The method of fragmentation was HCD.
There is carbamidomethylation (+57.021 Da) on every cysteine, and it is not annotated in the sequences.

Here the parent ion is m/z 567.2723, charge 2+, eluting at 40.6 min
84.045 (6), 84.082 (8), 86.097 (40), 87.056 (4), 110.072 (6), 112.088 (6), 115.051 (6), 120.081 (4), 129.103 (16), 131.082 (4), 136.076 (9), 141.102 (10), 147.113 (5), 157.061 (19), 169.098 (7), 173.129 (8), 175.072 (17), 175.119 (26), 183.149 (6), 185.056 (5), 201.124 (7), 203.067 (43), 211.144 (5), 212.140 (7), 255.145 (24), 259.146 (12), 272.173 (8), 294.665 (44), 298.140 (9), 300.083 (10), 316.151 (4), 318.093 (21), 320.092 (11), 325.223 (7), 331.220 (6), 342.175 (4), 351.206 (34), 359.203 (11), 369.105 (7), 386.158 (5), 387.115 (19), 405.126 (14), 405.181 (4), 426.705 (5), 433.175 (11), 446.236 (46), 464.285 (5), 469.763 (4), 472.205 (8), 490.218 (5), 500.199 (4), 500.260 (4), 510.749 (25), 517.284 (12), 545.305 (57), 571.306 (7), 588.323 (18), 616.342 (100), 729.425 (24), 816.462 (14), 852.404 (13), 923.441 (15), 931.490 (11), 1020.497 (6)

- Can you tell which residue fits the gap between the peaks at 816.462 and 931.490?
  That is a gap of 115.028, so it matches aspartate (D) (residue mass 115.027).

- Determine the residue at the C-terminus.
  R, that is, arginine.

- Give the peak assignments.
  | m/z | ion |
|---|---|
| 86.097 | immonium L/I |
| 112.088 | immonium R-NH3 |
| 173.129 | internal-SL-CO |
| 175.072 | a2 |
| 175.119 | y1 |
| 185.056 | b2-H2O |
| 201.124 | internal-SL |
| 203.067 | b2 |
| 255.145 | y2-NH3 |
| 272.173 | y2 |
| 298.140 | internal-DSL-H2O |
| 300.083 | b3-H2O |
| 316.151 | internal-DSL |
| 318.093 | b3 |
| 342.175 | y3-NH3 |
| 359.203 | y3 |
| 387.115 | b4-H2O |
| 405.126 | b4 |
| 446.236 | y4 |
| 500.199 | b5-H2O |
| 545.305 | y5 |
| 616.342 | y6 |
| 729.425 | y7 |
| 816.462 | y8 |
| 931.490 | y9 |

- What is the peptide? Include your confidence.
  #1 SDDSLAVSSPR - 0.90

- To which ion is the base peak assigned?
  At m/z 616.342: y6, corresponding to the last 6 residues (AVSSPR), charge 1+.